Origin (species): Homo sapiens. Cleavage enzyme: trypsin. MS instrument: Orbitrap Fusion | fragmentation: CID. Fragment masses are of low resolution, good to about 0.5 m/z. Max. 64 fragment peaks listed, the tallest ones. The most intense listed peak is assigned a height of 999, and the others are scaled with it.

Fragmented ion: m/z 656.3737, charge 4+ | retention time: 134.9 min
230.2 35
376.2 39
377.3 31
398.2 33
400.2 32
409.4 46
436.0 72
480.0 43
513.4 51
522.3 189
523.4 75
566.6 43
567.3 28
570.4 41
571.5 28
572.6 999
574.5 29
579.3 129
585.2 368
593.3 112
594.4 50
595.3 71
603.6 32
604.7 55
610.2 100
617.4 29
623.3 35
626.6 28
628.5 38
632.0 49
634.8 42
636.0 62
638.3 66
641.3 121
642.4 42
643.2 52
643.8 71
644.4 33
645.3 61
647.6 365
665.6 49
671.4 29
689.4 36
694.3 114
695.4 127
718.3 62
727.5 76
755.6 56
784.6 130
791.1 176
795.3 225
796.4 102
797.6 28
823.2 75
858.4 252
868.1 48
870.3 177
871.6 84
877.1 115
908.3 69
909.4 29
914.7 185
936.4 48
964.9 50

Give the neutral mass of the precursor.
2621.466 Da, i.e. (m/z − 1.00728) × 4.

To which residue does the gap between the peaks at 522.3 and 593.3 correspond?
The gap equals 71.0 and corresponds to alanine (A), which has a residue mass of 71.0.

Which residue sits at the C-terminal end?
Histidine, written H.

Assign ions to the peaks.
* 400.2 = b2
* 513.4 = b3
* 522.3 = y4
* 523.4 = y4 iso1
* 570.4 = b4
* 585.2 = y10^2
* 593.3 = y5
* 594.4 = y5 iso1
* 641.3 = b5
* 642.4 = b5 iso1
* 694.3 = y6
* 784.6 = b11^2
* 795.3 = y7
* 796.4 = y7 iso1
* 858.4 = b12^2
* 870.3 = b7
* 877.1 = y13^2
* 914.7 = b13^2
* 964.9 = b14^2

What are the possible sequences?
1. [TMT6plex]-AVLGANDPEK[TMT6plex]NFLTTAIRPH | firm, 99%

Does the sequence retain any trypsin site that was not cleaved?
The enzyme failed to cut after K10, giving a count of 1.

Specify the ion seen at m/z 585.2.
The peak at m/z 585.2 belongs to y10^2, i.e. the last 10 residues (NFLTTAIRPH), charge 2+.

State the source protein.
Sterol-4-alpha-carboxylate 3-dehydrogenase, decarboxylating (NSDHL, Q15738), residues 182 to 201.